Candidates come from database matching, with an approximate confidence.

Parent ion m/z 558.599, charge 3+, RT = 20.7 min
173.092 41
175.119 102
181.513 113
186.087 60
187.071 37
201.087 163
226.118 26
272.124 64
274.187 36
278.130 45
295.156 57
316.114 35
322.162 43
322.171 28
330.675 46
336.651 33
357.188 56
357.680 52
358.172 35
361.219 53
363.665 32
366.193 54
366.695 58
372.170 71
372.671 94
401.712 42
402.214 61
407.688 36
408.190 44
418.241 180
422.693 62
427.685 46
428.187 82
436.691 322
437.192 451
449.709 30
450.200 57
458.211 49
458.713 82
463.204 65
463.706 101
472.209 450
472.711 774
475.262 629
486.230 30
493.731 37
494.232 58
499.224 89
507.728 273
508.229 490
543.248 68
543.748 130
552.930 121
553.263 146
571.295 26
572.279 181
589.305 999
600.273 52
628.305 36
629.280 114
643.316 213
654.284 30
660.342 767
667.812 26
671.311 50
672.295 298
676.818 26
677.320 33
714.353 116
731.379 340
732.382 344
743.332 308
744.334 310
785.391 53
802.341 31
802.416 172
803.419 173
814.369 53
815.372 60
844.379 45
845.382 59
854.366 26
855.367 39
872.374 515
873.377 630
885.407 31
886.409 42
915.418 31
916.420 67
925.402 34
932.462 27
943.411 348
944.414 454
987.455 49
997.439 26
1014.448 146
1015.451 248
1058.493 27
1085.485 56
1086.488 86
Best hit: AEREADAEAAANGGSVR, probability 0.99
Modifications: none; Elemental formula: C65H108N24O28; Explained intensity: 56%; Cleavages seen: 14 of 16; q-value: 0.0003; Residues whose order the peaks leave open: A1-E2, A5-D6
Peak assignments:
  173.092 a2
  175.119 y1
  186.087 int(AN)
  187.071 int(AD)
  201.087 b2
  272.124 int(AEA)
  274.187 y2
  295.156 y6++
  316.114 int(EAD)
  322.162 y7-NH3++
  330.675 y7++
  336.651 b6++
  357.188 b3
  357.680 y8-NH3++
  361.219 y3
  366.193 y8++
  372.170 b7++
  401.712 y9++
  418.241 y4
  427.685 b8-H2O++
  436.691 b8++
  463.204 b9-H2O++
  472.209 b9++
  475.262 y5
  486.230 b4
  507.728 b10++
  543.248 b11++
  571.295 y6-H2O
  572.279 y6-NH3
  589.305 y6
  600.273 b12++
  643.316 y7-NH3
  654.284 b6-H2O
  660.342 y7
  672.295 b6
  714.353 y8-NH3
  731.379 y8
  743.332 b7
  785.391 y9-NH3
  802.416 y9
  803.419 y9 isotope
  844.379 a8
  854.366 b8-H2O
  872.374 b8
  915.418 a9
  925.402 b9-H2O
  943.411 b9
  1014.448 b10
  1085.485 b11

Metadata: Sample species: Chlamydomonas reinhardtii. Digestion enzyme: trypsin. MS instrument: Orbitrap Eclipse.